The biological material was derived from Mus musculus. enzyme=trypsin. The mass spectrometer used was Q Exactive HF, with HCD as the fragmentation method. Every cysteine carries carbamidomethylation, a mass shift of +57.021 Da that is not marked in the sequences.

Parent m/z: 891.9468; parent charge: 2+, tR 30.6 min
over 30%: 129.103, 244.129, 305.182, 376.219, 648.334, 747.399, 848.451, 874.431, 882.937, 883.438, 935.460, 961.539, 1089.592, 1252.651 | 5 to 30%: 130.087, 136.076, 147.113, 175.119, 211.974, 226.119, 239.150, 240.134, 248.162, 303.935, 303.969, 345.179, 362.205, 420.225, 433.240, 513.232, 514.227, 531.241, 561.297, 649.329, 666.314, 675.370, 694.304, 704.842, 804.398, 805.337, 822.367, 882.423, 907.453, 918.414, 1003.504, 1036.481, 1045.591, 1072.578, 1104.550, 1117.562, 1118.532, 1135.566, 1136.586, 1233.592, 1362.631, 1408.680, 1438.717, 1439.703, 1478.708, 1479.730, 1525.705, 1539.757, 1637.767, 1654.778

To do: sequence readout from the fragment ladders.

From precursor m/z 891.9468 and charge 2+, the neutral mass comes to 1781.879 Da.

y ions, from the C-terminus, starting at water plus a proton (19.018):
y1 147.113: +128.095 = K
y2 248.162: +101.049 = T
y3 305.182: +57.020 = G
y4 376.219: +71.037 = A
y6 561.297: +185.078 = perhaps A + N, or G + Q (order unknown)
y7 648.334: +87.037 = S
y8 747.399: +99.065 = V
y9 848.451: +101.052 = T
y10 961.539: +113.088 = L/I
y11 1089.592: +128.053 = Q
y12 1252.651: +163.059 = Y
y ion 1438.717: +186.066 = perhaps W, or A + D, or E + G (order unknown)
y ion 1539.757: +101.040 = T
y ion 1654.778: +115.021 = D
Last y ion to MH+: 128.11 = K

The b ions, taken from the N-terminus, build up from a proton (1.007):
b2 244.129: +243.122 = perhaps D + K, or R + S (order unknown)
b3 345.179: +101.050 = T
b ion 531.241: +186.062 = perhaps W, or A + D, or E + G (order unknown)
b ion 694.304: +163.063 = Y
b ion 822.367: +128.063 = Q
b ion 935.460: +113.093 = L/I
b ion 1135.566: +200.106 = perhaps L/I + S, or T + V (order unknown)
b ion 1478.708: +343.142 = an unassigned stretch
From the final b ion to the full peptide (MH+, water subtracted): 286.17 = an unassigned stretch

That gives KDT[186.062 Da]YQLTVS[185.078 Da]AGTK; these steps do not settle the rest. Each L may be isoleucine.

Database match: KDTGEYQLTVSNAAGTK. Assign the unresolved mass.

- GE: calculated 186.064, observed 186.062
- NA: calculated 185.080, observed 185.078
Its calculated mass is 1781.880 Da, and the precursor gives 1781.879.

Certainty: 99%
Ions assigned: {"129.103": "y1-H2O", "130.087": "y1-NH3", "136.076": "imm. Y", "147.113": "y1", "226.119": "b2-H2O", "244.129": "b2", "248.162": "y2", "305.182": "y3", "345.179": "b3", "376.219": "y4", "513.232": "b5-H2O", "531.241": "b5", "561.297": "y6", "648.334": "y7", "666.314": "a6", "694.304": "b6", "747.399": "y8", "805.337": "b7-NH3", "822.367": "b7", "848.451": "y9", "882.937": "precursor-H2O++", "883.438": "precursor-NH3++", "907.453": "a8", "918.414": "b8-NH3", "935.460": "b8", "961.539": "y10", "1036.481": "b9", "1072.578": "y11-NH3", "1089.592": "y11", "1117.562": "b10-H2O", "1118.532": "b10-NH3", "1135.566": "b10", "1252.651": "y12", "1438.717": "y14", "1478.708": "b14", "1539.757": "y15", "1637.767": "y16-NH3", "1654.778": "y16"}